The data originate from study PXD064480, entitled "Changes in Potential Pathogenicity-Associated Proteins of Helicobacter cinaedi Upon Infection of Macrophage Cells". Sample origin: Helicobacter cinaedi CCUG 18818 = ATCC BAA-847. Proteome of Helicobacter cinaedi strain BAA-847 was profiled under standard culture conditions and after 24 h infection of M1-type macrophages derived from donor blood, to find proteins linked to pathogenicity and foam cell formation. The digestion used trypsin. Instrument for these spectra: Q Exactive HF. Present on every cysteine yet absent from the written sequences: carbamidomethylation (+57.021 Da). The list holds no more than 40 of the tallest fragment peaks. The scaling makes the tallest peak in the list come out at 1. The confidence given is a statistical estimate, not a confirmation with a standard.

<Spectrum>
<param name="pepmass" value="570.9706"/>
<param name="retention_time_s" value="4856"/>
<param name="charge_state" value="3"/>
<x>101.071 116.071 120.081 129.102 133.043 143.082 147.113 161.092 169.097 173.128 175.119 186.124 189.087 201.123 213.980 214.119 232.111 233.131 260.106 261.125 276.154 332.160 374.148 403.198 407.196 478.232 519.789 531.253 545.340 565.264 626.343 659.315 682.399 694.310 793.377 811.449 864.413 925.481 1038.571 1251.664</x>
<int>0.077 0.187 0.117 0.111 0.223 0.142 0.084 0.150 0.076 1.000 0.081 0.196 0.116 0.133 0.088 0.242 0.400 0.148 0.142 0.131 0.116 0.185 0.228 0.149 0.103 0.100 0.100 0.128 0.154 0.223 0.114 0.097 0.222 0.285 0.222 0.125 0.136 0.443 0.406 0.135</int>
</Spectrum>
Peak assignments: 133.043 is immonium C(cam), 173.128 is a2, 175.119 is y1, 201.123 is b2, 374.148 is int. CVN, 519.789 is y9++, 545.340 is y5, 626.343 is y11++, 682.399 is y6, 811.449 is y7, 925.481 is y8, 1038.571 is y9
First choice: SICVNVINEHSVLAR
Estimated confidence: 0.99
Mods: only the fixed ones | Molecular formula: C72H123N23O23S | Matched intensity: 43% | Observed mass: 1709.890 Da | Order taken from the database: S1-I2, C3-V4, N5-V6, S11-A14
Likely also present: STPYAAQQAVESAMEK, charge 3, m/z 570.94; its peaks: 147.113 is y1, 189.087 is b2, 276.154 is y2, 407.196 is y3, 478.232 is y4, 565.264 is y5, 694.310 is y6, 793.377 is y7, 864.413 is y8